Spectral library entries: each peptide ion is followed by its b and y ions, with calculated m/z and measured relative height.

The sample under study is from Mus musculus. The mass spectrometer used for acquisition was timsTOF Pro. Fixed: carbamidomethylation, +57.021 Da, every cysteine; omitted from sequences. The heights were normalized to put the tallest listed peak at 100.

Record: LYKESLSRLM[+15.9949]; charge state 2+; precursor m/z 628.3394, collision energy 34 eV
<peaks>
405.250   47 [b3]
435.238   46 [y3]
522.270   92 [y4]
534.292   90 [b4]
621.324   45 [b5]
635.354   65 [y5]
722.387   100 [y6]
734.408   39 [b6]
821.440   7 [b7]
851.429   83 [y7]
977.541   29 [b8]
979.524   65 [y8]
1090.625   6 [b9]
</peaks>

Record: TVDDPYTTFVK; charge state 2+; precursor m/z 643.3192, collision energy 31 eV
<peaks>
393.250   86 [y3]
431.177   13 [b4]
595.345   37 [y5]
758.408   80 [y6]
855.461   100 [y7]
970.488   36 [y8]
1085.515   97 [y9]
</peaks>

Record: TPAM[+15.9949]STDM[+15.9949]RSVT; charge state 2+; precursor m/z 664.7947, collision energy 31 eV
<peaks>
605.260   90 [b6]
609.302   15 [y5]
720.287   100 [b7]
724.329   71 [y6]
825.377   71 [y7]
912.409   74 [y8]
1059.445   38 [y9]
</peaks>

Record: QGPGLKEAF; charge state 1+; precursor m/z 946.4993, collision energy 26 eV
<peaks>
453.246   11 [b5]
581.341   100 [b6]
710.383   57 [b7]
761.419   48 [y7]
781.420   28 [b8]
</peaks>

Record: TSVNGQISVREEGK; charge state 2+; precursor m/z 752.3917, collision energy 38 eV
<peaks>
402.198   20 [b4]
459.220   37 [b5]
587.278   20 [b6]
618.321   100 [y5]
787.394   13 [b8]
804.421   31 [y7]
917.505   24 [y8]
1045.564   26 [y9]
1102.585   5 [y10]
</peaks>